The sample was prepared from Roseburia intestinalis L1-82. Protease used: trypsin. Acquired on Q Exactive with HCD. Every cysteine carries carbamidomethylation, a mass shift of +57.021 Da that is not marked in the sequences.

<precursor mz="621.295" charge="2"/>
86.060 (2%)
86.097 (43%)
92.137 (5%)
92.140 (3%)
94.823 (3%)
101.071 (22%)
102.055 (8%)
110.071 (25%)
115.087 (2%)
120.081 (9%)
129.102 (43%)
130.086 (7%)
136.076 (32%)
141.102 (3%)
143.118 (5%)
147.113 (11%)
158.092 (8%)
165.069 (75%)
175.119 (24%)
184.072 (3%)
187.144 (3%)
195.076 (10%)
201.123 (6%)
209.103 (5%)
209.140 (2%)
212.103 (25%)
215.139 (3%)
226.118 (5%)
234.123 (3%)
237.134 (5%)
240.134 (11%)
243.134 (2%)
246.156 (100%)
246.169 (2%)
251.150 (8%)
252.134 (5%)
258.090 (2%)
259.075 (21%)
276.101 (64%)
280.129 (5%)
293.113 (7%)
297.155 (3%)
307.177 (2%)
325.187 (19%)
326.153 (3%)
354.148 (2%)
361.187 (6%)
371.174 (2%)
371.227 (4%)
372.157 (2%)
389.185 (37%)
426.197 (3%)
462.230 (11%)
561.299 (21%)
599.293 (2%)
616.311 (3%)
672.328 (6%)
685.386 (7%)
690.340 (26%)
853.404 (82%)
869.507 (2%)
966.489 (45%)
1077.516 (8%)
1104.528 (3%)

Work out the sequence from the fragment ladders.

Precursor m/z 621.295 at 2+ works out to 1240.575 Da neutral mass.

Here is the y series, read from the C-terminus and starting from water plus a proton (19.018):
y1 175.119: +156.101 = R
y2 246.156: +71.037 = A
y3 361.187: +115.031 = D
y4 462.230: +101.043 = T
y5 561.299: +99.069 = V
y6 690.340: +129.041 = E
y7 853.404: +163.064 = Y
y8 966.489: +113.085 = L/I
Last y ion to whole peptide (MH+): 275.09 = possibly M(+15.99) + Q

Starting from a proton (1.007), the b series reads from the N-terminus:
b2 276.101: +275.094 = possibly M(+15.99) + Q
b3 389.185: +113.084 = L/I

Partial sequence: (275.094 Da)LYEVTDAR. Read L as L or I.

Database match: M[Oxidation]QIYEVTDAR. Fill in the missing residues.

275.094 Da is M[Oxidation]Q, whose residues add up to 275.094.
Calculated mass 1240.576 Da; observed 1240.575 Da.

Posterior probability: 99%
Annotated peaks: 86.097 is immonium L/I, 101.071 is immonium Q, 102.055 is immonium E, 136.076 is immonium Y, 158.092 is y1-NH3, 175.119 is y1, 201.123 is internal-VT, 212.103 is b2-CH4SO, 246.156 is y2, 258.090 is b2-H2O, 259.075 is b2-NH3, 276.101 is b2, 293.113 is internal-YE, 325.187 is b3-CH4SO, 361.187 is y3, 371.174 is b3-H2O, 372.157 is b3-NH3, 389.185 is b3, 462.230 is y4, 561.299 is y5, 672.328 is y6-H2O, 690.340 is y6, 853.404 is y7, 966.489 is y8, 1077.516 is y9-NH3